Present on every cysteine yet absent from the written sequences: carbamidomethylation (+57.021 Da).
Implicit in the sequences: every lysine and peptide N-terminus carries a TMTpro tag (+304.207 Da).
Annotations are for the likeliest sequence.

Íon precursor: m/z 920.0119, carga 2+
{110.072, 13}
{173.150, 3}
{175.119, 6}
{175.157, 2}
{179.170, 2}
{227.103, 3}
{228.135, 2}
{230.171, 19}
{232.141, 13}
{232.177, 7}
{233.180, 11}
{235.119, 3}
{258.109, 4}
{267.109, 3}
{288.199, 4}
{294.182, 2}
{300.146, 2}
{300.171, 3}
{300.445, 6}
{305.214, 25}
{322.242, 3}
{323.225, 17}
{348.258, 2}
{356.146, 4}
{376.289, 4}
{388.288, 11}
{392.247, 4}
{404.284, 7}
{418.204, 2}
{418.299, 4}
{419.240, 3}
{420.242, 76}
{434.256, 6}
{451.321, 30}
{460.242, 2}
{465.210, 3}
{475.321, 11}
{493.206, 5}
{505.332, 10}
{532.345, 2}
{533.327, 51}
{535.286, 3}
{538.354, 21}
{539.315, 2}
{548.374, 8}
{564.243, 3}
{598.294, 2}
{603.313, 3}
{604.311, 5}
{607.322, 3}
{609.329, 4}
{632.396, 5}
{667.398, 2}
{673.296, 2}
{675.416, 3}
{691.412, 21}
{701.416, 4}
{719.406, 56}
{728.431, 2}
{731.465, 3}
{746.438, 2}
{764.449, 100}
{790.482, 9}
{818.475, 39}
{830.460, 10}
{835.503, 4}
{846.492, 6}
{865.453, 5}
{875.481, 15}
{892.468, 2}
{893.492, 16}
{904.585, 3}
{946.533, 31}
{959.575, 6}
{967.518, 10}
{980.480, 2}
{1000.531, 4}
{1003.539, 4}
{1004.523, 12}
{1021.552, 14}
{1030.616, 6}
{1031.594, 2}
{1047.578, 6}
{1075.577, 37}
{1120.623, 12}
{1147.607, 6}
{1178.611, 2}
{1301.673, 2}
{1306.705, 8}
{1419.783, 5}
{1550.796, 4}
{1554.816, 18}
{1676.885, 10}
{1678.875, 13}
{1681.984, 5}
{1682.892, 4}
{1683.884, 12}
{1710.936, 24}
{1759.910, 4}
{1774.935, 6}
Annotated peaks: 451.32 [y1], 538.35 [y2], 667.40 [y3], 764.45 [y4], 893.49 [y5], 1021.55 [y6], 1120.62 [y7], 1306.71 [y8], 1419.78 [y9], 420.24 [b1], 533.33 [b2], 719.41 [b3], 818.48 [b4], 946.53 [b5], 1075.58 [b6], 1301.67 [b8], 746.44 [y4-H2O], 875.48 [y5-H2O], 1003.54 [y6-H2O], 1004.52 [y6-NH3], 392.25 [a1], 505.33 [a2], 691.41 [a3], 790.48 [a4], 1047.58 [a6], 227.10 [int EP], 228.14 [int VQ], 258.11 [int QE], 300.17 [int IW], 356.15 [int EPE], 305.21 [cleaved tag]
Sequence: DIWVQEPESK
Confidence in the match: 99%
PTMs: only the fixed ones; Elemental formula: C71[13C]14H133N15[15N]4O25; Calculated monoisotopic mass: 1838.0071 Da; Matched intensity: 61%; Bonds covered: 9 of 9; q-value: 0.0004; Protein's organism: Homo sapiens; Order not fixed by the main ion series: none

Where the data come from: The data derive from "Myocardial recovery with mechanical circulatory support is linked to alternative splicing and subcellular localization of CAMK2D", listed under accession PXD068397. Species: Homo sapiens. Protein cleavage by trypsin. Spectra were acquired on Q Exactive HF-X. Charge deconvolution was applied to those fragments whose charge was readable.